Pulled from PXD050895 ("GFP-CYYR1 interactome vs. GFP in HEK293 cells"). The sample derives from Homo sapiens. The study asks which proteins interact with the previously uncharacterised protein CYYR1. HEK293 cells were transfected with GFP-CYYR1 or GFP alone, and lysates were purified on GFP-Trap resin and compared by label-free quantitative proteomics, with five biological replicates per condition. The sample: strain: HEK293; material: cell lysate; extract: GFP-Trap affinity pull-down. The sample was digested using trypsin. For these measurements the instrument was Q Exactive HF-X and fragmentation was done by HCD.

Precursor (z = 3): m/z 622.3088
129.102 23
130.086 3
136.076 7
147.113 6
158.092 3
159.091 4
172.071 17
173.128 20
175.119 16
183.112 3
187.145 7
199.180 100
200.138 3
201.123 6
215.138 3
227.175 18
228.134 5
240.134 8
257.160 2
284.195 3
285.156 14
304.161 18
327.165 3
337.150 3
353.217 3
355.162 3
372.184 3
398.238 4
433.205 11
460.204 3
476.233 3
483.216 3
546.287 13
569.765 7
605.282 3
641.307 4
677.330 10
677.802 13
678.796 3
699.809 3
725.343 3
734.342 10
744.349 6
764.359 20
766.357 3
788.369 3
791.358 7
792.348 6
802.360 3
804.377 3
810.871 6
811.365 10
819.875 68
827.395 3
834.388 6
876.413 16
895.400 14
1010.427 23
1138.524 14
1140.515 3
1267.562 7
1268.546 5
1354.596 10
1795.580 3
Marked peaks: {"y1": 175.119, "y2": 304.161, "y3": 433.205, "y4": 546.287, "y5": 677.330, "y6": 764.359, "y7": 895.400, "y8": 1010.427, "y9": 1138.524, "y9(2+)": 569.765, "y10": 1267.562, "y11": 1354.596, "y11(2+)": 677.802, "y12(2+)": 734.342, "y13(2+)": 791.358, "y14(2+)": 819.875, "y15(2+)": 876.413, "b2": 227.175, "b3": 284.195, "b4": 398.238, "y1-NH3": 158.092, "y12-H2O(2+)": 725.343, "y14-H2O(2+)": 810.871, "y14-NH3(2+)": 811.365, "a2": 199.180, "internal GN": 172.071, "internal LS-CO": 173.128, "internal LS-H2O": 183.112, "internal NL-CO": 200.138, "internal LS": 201.123, "internal NL": 228.134, "internal IGN": 285.156, "internal SEKD": 460.204}
Candidates:
- LIGNLSEKDMSMLEER, probability 99%
Modified residues: none
Formula: C77H133N21O28S2
Theoretical neutral mass: 1863.9070 Da
Precursor mass error: -1.3 ppm
Explained intensity: 78%
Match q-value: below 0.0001
Taxon: Homo sapiens